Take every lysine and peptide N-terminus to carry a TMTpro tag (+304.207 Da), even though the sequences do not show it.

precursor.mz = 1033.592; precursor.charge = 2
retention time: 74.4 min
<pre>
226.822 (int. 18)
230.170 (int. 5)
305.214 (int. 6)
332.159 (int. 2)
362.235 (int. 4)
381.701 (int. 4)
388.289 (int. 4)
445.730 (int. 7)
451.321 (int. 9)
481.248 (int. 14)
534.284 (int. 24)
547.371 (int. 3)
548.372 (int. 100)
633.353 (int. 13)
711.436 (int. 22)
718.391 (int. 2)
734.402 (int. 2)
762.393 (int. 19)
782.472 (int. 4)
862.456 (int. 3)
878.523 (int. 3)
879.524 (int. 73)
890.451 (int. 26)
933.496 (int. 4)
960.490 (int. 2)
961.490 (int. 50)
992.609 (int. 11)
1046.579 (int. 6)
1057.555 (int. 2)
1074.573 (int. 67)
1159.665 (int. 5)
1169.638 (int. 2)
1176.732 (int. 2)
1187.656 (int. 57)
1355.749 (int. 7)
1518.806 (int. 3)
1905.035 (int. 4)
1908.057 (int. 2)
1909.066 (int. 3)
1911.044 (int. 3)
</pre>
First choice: GGDVEQALLPAYPK
Posterior probability: 99%
Intensity explained: 88% | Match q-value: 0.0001 | Measured neutral mass: 2065.169 Da
Peak labels: 548.372 y2, 879.524 y5, 1074.573 b8, 1187.656 b9, 961.490 b7, 890.451 b6, 534.284 b3, 711.436 y3, 762.393 b5, 633.353 b4, 992.609 y6, 451.321 y1, 1355.749 b11, 1046.579 a8, 305.214 whole tag, 1159.665 a9, 782.472 y4, 933.496 a7, 362.235 b1, 1518.806 b12, 862.456 a6, 1176.732 y8, 1169.638 b9-H2O, 1057.555 b8-NH3, 332.159 PAY internal, 734.402 a5

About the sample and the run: Digestion: trypsin. Data acquired on Orbitrap Fusion Lumos.